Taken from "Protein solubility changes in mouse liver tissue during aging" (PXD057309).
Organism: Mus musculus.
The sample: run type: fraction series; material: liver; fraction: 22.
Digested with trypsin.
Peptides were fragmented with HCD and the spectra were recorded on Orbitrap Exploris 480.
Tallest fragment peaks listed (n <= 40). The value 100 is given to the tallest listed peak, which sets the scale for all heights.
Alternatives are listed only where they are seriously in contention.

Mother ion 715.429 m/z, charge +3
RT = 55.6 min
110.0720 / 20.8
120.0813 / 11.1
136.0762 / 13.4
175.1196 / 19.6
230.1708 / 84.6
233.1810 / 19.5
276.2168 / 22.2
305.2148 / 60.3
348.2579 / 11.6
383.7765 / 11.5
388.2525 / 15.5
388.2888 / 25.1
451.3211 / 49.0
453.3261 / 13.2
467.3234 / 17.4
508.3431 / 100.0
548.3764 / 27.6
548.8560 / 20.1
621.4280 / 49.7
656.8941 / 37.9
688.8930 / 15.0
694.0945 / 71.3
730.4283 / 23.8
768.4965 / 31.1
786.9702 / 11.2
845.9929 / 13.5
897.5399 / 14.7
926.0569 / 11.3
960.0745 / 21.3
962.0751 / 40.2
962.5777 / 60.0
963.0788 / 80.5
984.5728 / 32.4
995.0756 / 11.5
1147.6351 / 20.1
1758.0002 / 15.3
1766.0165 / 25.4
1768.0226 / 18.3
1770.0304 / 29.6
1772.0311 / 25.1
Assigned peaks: 120.0813 -> F immonium, 136.0762 -> Y immonium, 305.2148 -> intact tag, 451.3211 -> y1, 508.3431 -> y2, 621.4280 -> y3, 688.8930 -> b6^2+, 694.0945 -> precursor-64^3+, 768.4965 -> y4, 897.5399 -> y5, 984.5728 -> y6, 1147.6351 -> y7
Peptide: [+304.2071]-M[+15.9949]K[+304.2071]LYSEFLGK[+304.2071] [99%]
Modified residues: a TMTpro tag on the N-terminus, oxidation on M1, a TMTpro tag on K2 and a TMTpro tag on K10 | Chemical formula: C81[13C]21H165N15[15N]6O25S | Matched intensity: 39% | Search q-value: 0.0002 | Observed mass: 2143.265 Da | Order not shown by the fragments: M1-L3